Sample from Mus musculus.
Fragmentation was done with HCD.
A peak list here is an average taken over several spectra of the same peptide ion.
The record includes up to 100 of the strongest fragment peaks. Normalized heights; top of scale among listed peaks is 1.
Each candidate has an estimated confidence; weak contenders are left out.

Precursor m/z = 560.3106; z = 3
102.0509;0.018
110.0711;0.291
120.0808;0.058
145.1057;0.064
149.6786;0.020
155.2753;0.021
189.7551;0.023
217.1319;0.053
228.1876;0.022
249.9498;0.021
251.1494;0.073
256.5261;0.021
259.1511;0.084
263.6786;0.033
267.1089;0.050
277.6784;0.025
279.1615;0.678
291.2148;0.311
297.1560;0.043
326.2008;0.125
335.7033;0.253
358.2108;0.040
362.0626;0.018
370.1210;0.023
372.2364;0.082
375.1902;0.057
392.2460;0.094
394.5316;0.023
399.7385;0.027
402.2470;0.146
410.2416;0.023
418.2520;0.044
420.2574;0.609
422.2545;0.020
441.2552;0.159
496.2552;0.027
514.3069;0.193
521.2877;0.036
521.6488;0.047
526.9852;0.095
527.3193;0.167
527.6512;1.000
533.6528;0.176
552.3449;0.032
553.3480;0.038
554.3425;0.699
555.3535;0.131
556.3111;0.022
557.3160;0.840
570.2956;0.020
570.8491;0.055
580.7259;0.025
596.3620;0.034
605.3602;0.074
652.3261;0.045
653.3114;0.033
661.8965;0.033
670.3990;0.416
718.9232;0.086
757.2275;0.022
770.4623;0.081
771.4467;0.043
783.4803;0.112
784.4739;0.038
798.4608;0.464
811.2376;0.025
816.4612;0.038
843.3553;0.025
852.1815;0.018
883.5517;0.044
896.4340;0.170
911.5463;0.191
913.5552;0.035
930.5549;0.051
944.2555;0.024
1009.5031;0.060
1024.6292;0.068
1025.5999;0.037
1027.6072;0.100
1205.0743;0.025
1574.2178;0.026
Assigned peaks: 291.21: y1, 420.26: y2, 557.32: y3, 279.16: y3^2+, 670.40: y4, 335.70: y4^2+, 783.48: y5, 392.25: y5^2+, 930.55: y6, 1027.61: y7, 514.31: y7^2+, 570.85: y8^2+, 259.15: b1, 372.24: b2, 896.43: b6, 402.25: y2-H2O, 605.36: y9-H3PO4^2+, 661.90: y10-H3PO4^2+, 441.26: b3-H3PO4, 554.34: b4-H3PO4, 798.46: b6-H3PO4, 911.55: b7-H3PO4, 1024.63: b8-H3PO4, 527.65: prec-H3PO4^3+, 251.15: internal LH, 267.11: internal HE, 358.21: internal LPF, 110.07: H immonium, 120.08: F immonium, 145.11: intact tag, 555.35: b4-H3PO4 iso1, 784.47: y5 iso1
Potential peptides:
* [+144.1021]-NLS[+79.9663]LPFILHEK[+144.1021] | 0.99
Calculated monoisotopic mass: 1677.9099 Da
Species: Mus musculus